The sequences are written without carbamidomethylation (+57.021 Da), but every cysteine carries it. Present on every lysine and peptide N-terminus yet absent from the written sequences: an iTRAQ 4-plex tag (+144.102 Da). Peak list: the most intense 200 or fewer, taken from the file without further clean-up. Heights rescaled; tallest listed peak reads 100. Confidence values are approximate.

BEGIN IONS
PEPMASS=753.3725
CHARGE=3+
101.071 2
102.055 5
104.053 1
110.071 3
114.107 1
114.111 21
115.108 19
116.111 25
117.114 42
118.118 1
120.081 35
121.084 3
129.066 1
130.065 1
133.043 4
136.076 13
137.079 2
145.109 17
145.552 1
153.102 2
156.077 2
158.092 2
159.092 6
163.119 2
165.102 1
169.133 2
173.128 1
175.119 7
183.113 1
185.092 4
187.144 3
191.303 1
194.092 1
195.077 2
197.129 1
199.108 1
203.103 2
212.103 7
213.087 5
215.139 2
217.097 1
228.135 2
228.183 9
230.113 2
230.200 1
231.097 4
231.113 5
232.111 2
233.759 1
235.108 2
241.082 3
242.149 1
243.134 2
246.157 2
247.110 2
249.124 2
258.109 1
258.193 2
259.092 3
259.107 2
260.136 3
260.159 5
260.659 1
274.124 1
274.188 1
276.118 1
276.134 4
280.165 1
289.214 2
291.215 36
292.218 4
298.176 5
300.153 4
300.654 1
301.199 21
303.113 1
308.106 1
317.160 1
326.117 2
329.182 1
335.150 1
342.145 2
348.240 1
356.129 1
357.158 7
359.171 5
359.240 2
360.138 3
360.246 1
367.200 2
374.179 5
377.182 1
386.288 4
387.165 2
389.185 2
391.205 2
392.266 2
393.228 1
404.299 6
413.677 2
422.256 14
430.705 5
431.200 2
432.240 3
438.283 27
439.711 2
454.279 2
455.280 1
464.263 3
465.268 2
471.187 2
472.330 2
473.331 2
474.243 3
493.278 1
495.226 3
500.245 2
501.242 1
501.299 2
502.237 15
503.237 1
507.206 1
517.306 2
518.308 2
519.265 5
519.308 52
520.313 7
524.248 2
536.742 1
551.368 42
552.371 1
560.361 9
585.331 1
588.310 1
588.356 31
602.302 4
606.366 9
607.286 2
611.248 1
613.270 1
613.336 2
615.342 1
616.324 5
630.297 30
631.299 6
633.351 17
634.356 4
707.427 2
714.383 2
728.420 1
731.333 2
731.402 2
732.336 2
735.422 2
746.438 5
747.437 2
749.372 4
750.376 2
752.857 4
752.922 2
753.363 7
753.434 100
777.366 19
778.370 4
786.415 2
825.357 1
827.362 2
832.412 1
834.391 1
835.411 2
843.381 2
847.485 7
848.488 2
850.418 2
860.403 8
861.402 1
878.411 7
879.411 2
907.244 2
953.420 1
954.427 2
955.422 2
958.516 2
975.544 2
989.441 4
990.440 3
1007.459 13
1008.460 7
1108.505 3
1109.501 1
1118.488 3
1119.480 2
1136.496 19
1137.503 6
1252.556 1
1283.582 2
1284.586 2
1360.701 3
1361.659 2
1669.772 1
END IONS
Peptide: DGGQQFTEEFQTLNPMK
Match confidence: 99%
Not ruled out: none close
Modifications: only the fixed ones | Chemical formula: C93[13C]6H152N24[15N]2O32S | Mass error: +1.2 ppm | Matched intensity: 54% | Cleavages seen: 16 of 16 | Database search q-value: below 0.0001 | Protein match: Maleylacetoacetate isomerase (Gstz1, Q9WVL0) | Location: 41-57 | Species: Mus musculus | Neutral mass: 2257.096 Da | Stretches of unproven order: none
Peak assignments: y3 at 519.308, reporter at 117.114, y1 at 291.215, immonium F at 120.081, b5 at 630.297, reporter at 116.111, reporter at 114.111, b6 at 777.366, reporter at 115.108, b9 at 1136.496, whole tag at 145.109, y4 at 633.351, b4 at 502.237, y2 at 422.256, b8 at 1007.459, b7-18 at 860.403, b7 at 878.411, y3 isotope at 520.313, internal NP at 212.103, y6 at 847.485, b8 isotope at 1008.460, b9 isotope at 1137.503, b5 isotope at 631.299, internal FT-18 at 231.113, y4-17 at 616.324, y3^2 at 260.159, internal QFT-18 at 359.171, internal TE-18 at 213.087, immonium E at 102.055, y5 at 746.438, b3 at 374.179, a5 at 602.302, a6 at 749.372, internal TE at 231.097, internal QF at 276.134, b6 isotope at 778.370, y1 isotope at 292.218, y4 isotope at 634.356, b8-18 at 989.441, b8-18 isotope at 990.440, internal EE at 259.092, internal EE-18 at 241.082, internal TL-28 at 187.144, immonium F isotope at 121.084, a4 at 474.243, b1 at 260.136, b9-18 at 1118.488, a9 at 1108.505, internal TEE at 360.138, y3-18 at 501.299, b7 isotope at 879.411, internal QT at 230.113, immonium Q at 101.071, y7 at 975.544, y7-17 at 958.516, a7 at 850.418, internal FT at 249.124, internal LN at 228.135, internal TL at 215.139, internal TE-28 at 203.103, y6 isotope at 848.488, a6 isotope at 750.376, y5 isotope at 747.437, internal FTEE at 507.206, reporter at 114.107, y3^2 isotope at 260.659, y4-18 at 615.342, a9 isotope at 1109.501, b4 isotope at 503.237, internal TL-18 at 197.129, internal TLN at 329.182, b7-18 isotope at 861.402, internal QFT at 377.182, b5-17 at 613.270, y1-17 at 274.188, b2 at 317.160, reporter isotope at 118.118, immonium M at 104.053

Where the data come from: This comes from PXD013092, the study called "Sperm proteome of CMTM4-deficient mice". The material is from Mus musculus. Conditions of this sample: material: sperm; itraq mix: Cmtm4 knockout and wild type. Digest: trypsin. Instrument | Q Exactive.